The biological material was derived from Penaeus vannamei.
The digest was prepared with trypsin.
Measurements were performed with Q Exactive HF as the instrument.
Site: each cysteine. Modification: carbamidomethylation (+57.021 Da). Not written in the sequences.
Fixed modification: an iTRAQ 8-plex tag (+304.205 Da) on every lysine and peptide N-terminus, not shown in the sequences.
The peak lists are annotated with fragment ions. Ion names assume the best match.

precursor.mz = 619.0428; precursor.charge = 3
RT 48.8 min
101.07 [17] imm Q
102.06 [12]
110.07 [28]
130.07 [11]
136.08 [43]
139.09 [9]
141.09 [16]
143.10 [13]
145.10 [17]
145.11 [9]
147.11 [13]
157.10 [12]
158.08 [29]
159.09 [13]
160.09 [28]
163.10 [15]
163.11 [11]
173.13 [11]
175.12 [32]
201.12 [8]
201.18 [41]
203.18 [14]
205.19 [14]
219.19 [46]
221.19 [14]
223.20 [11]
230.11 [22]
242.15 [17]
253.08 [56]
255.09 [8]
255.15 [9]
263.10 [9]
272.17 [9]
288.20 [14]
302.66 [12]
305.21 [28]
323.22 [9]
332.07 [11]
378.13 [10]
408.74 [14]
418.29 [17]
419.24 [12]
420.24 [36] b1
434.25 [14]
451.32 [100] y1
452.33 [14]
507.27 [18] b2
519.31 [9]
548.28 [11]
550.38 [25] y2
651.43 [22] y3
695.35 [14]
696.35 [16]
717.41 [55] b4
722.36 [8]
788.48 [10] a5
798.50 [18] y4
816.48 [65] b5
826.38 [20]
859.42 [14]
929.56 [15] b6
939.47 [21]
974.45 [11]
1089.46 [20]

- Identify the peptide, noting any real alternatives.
  #1 DSPLVIQFTVK (prob. 99%)

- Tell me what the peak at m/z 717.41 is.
  The ion b4 accounts for m/z 717.41: the first 4 residues (DSPL), charge 1+.

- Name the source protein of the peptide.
  Calreticulin (C7M84_018666, A0A3R7PYG5), residues 86 to 96 (other genes whose proteins hold it: 1).

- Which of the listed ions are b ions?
  b1, b2, b4, b5 and b6.